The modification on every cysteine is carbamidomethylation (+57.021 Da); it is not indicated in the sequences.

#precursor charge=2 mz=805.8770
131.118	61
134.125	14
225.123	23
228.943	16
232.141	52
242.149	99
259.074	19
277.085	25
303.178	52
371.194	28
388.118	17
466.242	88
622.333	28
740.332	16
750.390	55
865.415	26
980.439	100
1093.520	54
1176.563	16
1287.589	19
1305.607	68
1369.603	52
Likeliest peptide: IQEM[Oxidation]LDDQGVYAGR
Conf.: 99%
Elemental formula: C67H107N19O25S; Calculated monoisotopic mass: 1609.7406 Da; Precursor error: -0.7 ppm; Explained intensity: 86%; Cleavages seen: 10 of 13; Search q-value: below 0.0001; Measured neutral mass: 1609.739 Da
Assigned peaks:
225.123: b2-NH3+
232.141: y2+
242.149: b2+
259.074: EM[Oxidation]-H2O internal
277.085: EM[Oxidation] internal
303.178: y3+
371.194: b3+
466.242: y4+
622.333: y6+
740.332: y13-H2O++
750.390: y7+
865.415: y8+
980.439: y9+
1093.520: y10+
1176.563: y11-CH4SO+
1305.607: y12-CH4SO+
1369.603: y12+

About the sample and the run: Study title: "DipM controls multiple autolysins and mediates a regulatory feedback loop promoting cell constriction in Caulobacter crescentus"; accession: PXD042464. The sample comes from Caulobacter vibrioides. The protease used was trypsin. The peptide ions were fragmented by HCD; the mass spectrometer was Q Exactive Plus.